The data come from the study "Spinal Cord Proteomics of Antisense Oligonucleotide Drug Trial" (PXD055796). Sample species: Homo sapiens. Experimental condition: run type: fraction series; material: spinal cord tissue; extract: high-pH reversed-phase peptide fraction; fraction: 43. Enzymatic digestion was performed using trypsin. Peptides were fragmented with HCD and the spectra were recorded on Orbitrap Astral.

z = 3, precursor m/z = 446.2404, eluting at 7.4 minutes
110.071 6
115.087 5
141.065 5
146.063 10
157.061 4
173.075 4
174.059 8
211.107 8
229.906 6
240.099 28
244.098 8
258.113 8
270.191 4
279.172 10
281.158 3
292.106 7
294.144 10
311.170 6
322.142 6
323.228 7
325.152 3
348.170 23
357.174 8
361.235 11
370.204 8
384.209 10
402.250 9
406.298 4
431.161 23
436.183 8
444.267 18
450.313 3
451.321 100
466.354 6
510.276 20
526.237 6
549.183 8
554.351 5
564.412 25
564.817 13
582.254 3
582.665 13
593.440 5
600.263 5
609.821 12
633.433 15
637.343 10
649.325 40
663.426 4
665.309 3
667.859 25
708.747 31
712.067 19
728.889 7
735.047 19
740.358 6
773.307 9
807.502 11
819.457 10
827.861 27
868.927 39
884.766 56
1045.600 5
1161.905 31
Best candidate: [Acetyl]-MEQVNELK[TMTpro] (prob. 95%)
Elemental formula: C51[13C]7H98N12[15N]2O19S
Calculated mass: 1335.7029 Da
Intensity explained: 21%
Cleavages seen: 5 of 7
Organism: Homo sapiens
Precursor neutral mass: 1335.699 Da
Interpreted peaks: a1 = 146.063, b1 = 174.059, b3 = 431.161, y1 = 451.321, y2 = 564.412, b6 = 773.307, y4 = 807.502